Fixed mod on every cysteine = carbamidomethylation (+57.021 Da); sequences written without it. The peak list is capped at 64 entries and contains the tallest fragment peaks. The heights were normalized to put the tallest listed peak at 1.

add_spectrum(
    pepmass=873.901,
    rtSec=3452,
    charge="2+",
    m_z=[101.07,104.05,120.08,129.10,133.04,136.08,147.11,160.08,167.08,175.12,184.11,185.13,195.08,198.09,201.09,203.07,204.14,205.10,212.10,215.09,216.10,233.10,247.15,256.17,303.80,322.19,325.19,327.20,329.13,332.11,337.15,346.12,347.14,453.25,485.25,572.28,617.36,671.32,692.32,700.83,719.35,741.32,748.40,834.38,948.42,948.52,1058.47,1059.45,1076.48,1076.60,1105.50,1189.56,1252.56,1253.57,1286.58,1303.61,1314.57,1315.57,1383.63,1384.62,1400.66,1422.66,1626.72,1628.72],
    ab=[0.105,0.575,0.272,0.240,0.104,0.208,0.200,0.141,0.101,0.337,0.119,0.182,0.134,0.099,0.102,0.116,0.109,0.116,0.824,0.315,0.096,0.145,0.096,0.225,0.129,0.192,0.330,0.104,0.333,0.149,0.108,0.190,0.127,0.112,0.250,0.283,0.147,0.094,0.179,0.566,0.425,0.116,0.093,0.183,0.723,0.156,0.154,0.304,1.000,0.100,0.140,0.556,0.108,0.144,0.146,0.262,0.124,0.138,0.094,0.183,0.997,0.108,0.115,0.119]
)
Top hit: MTNPNIQNDFSYFR - very strong
Chemical formula: C77H111N21O24S | Calculated mass: 1745.7832 Da | Bond coverage: 12 of 13 | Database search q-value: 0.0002 | Residues the ladder does not order: M1-T2
Fragment matches: imm. Q at 101.07, imm. M at 104.05, imm. F at 120.08, imm. Y at 136.08, y1 at 175.12, internal NP-CO at 184.11, internal TN-H2O at 198.09, a2 at 205.10, internal NP at 212.10, b2-H2O at 215.09, internal TN at 216.10, b2 at 233.10, y2 at 322.19, internal PNI at 325.19, b3-H2O at 329.13, b3 at 347.14, internal PNIQ at 453.25, y3 at 485.25, y4 at 572.28, b6 at 671.32, y11-NH3 2+ at 692.32, y11 2+ at 700.83, y5 at 719.35, y6 at 834.38, y7 at 948.42, y8-H2O at 1058.47, y8-NH3 at 1059.45, y8 at 1076.48, y9 at 1189.56, y10-NH3 at 1286.58, y10 at 1303.61, y11-NH3 at 1383.63, y11 at 1400.66

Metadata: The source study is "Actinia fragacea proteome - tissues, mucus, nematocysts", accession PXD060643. The analysed material came from Actinia fragacea. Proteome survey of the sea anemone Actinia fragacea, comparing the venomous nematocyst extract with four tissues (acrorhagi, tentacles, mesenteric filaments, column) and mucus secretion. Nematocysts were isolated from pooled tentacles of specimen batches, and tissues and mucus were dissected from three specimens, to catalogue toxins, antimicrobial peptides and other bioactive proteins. Proteins were cut into peptides with trypsin. For these measurements the instrument was Q Exactive HF and fragmentation was done by HCD.